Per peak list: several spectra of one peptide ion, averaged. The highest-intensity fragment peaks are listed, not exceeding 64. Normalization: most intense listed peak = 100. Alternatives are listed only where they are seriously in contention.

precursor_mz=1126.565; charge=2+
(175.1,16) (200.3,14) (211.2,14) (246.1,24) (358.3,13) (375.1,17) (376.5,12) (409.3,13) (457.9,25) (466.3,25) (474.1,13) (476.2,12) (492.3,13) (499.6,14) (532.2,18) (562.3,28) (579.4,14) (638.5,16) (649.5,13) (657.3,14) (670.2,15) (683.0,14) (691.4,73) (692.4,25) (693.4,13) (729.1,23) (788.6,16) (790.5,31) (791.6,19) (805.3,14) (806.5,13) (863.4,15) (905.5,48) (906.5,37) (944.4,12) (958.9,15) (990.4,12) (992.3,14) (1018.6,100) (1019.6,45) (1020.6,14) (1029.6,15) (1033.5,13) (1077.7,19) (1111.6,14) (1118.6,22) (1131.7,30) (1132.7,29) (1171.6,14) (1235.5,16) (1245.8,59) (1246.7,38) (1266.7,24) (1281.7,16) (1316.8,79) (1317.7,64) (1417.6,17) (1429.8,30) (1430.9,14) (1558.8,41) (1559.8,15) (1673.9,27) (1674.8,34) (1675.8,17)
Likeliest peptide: GYMNIDELANLLDVSTQTVR (very high)
Modifications: none; Matched intensity: 59%; Source protein: HTH-type transcriptional repressor CsqR (csqR, P32144); Taxon: Escherichia coli; Order not shown by the fragments: G1-N4, S15-Q17, T18-V19
What each peak is:
- y1, 175.1
- y3-NH3, 358.3
- y3, 375.1
- b4, 466.3
- b5-NH3, 562.3
- b5, 579.4
- y6, 691.4
- y6 isotope, 692.4
- y7, 790.5
- y7 isotope, 791.6
- b7-H2O, 805.3
- y8, 905.5
- b9-NH3, 990.4
- y9, 1018.6
- y9 isotope, 1019.6
- y10, 1131.7
- y11, 1245.8
- y11 isotope, 1246.7
- y12, 1316.8
- y12 isotope, 1317.7
- y13, 1429.8
- y13 isotope, 1430.9
- y14, 1558.8
- y14 isotope, 1559.8
- y15, 1673.9
- y15 isotope, 1674.8

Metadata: The sample was taken from Escherichia coli. Fragmentation mode: HCD. Fragment masses are of low resolution, good to about 0.5 m/z.